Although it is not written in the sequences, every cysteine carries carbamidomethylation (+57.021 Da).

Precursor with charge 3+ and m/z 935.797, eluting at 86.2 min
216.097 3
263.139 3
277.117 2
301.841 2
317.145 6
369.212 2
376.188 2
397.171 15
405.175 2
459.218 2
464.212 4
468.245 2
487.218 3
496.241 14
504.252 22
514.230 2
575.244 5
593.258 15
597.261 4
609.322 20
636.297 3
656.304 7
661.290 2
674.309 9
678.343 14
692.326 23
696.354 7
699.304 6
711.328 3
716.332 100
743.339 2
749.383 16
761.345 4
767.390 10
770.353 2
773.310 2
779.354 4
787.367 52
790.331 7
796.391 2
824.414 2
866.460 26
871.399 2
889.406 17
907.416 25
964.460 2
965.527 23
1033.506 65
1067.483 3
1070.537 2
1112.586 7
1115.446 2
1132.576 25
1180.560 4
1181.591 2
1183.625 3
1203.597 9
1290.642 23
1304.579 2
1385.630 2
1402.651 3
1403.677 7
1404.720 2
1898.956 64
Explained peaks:
SQ internal: 216.097
FE internal: 277.117
b3: 317.145
FEV internal: 376.188
PPSD internal: 397.171
QFE internal: 405.175
b4: 464.212
PPSDV internal: 496.241
y4: 504.252
b5-H2O: 575.244
b5: 593.258
PPSDVI internal: 609.322
b6-H2O: 674.309
b6: 692.326
y6-NH3: 699.304
y6: 716.332
b7-H2O: 761.345
b7: 779.354
y7: 787.367
b8-H2O: 889.406
b8: 907.416
y9: 1033.506
y10: 1132.576
y12: 1290.642
b13-NH3: 1385.630
b13: 1402.651
y18: 1898.956
Likeliest peptide: STQFEVSQPPSDVISAVVFAPDNTNR (secure, 99%)
Explained intensity: 73%
Cleavages seen: 13 of 25
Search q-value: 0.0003
From protein: Mitotic checkpoint protein BUB3 (SMACR_04766, A0A8S9A0V2)
Location: 4-29
Species: Sordaria macrospora
Observed mass: 2804.369 Da
Specificity: one end was not made by the enzyme

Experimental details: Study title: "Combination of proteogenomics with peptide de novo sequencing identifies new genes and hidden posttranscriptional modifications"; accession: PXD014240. Organism(s): Sordaria macrospora. Sample details: strain: R19027 (wild type); genotype: wild type; genome: PRJNA391581; material: mycelium; time: 7 days; medium: BMM liquid medium; method: trypsin digestion, pH 8. The protease used was trypsin.